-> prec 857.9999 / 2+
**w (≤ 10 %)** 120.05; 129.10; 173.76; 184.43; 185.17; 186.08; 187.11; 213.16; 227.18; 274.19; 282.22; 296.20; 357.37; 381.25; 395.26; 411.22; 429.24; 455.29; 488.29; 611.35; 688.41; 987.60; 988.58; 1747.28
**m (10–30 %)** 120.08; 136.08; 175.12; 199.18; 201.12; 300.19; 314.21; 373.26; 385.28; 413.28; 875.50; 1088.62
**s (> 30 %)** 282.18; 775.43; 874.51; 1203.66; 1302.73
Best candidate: VSLIVDTLVSTVDVVR
Reliability: confident
Modified residues: none
Monoisotopic mass: 1713.9877 Da
Precursor error: -1.4 ppm
Share of listed intensity explained: 86%
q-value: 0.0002
Taxon: Sordaria macrospora
Order not fixed by the main ion series: V1-S2, T11-V12
Ion assignments:
* 175.12 = y1
* 185.17 = int(IV-28)
* 187.11 = b2
* 199.18 = int(LI-28)
* 201.12 = int(SL)
* 213.16 = int(IV)
* 227.18 = int(LI)
* 274.19 = y2
* 282.18 = b3-18
* 296.20 = int(SLI-18)
* 300.19 = b3
* 314.21 = int(SLI)
* 373.26 = y3
* 385.28 = a4
* 395.26 = b4-18
* 413.28 = b4
* 429.24 = y8-17^2
* 488.29 = y4
* 688.41 = y6
* 775.43 = y7
* 874.51 = y8
* 987.60 = y9
* 1088.62 = y10
* 1203.66 = y11
* 1302.73 = y12

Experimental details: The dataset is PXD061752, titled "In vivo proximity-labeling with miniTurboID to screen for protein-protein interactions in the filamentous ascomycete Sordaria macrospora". The sample comes from Sordaria macrospora. Mycelium grown 3 days in BMM, biotin pulse; lysis, Strep-Tactin affinity capture of biotinylated proteins, SDS-PAGE, in-gel trypsin digestion, C18 StageTips; nanoLC C18 on Q Exactive HF, data-dependent top10 HCD; MaxQuant LFQ. Conditions of this sample: material: mycelium, biotin affinity-enriched proteins; medium: Biomalt maize medium. Protease for the digest: trypsin. Mass spectrometer: Q Exactive HF. Where isotope peaks gave a fragment's charge, it was converted to its singly charged m/z.